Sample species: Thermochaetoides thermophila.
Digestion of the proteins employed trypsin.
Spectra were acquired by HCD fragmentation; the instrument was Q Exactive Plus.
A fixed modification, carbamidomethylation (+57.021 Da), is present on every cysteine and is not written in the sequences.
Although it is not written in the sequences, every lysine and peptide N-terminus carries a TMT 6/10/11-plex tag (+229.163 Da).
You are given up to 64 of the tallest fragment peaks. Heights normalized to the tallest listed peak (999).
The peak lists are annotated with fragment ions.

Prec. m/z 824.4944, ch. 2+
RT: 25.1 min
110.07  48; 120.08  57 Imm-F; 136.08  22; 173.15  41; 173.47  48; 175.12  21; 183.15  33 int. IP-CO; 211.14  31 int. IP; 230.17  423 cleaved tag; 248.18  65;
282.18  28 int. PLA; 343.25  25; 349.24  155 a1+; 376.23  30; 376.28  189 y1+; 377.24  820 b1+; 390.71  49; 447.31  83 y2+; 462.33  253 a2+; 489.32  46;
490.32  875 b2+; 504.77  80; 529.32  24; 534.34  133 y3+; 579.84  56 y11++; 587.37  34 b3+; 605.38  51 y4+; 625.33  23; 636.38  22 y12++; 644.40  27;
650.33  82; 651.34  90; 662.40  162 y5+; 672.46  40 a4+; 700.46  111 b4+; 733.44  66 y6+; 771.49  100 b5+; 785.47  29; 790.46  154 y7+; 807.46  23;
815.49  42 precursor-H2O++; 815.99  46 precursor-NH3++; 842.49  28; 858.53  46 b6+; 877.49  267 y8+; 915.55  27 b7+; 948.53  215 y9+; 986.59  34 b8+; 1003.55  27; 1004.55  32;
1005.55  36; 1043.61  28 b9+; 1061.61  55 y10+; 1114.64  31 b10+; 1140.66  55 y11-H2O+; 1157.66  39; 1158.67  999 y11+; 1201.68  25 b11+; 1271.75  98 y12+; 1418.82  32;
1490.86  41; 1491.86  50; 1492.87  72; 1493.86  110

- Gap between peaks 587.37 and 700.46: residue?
  Observed 113.09, residue mass 113.08, matched to leucine or isoleucine (L/I).

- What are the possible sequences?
  FIPLASGAGASAK
Match confidence: 0.99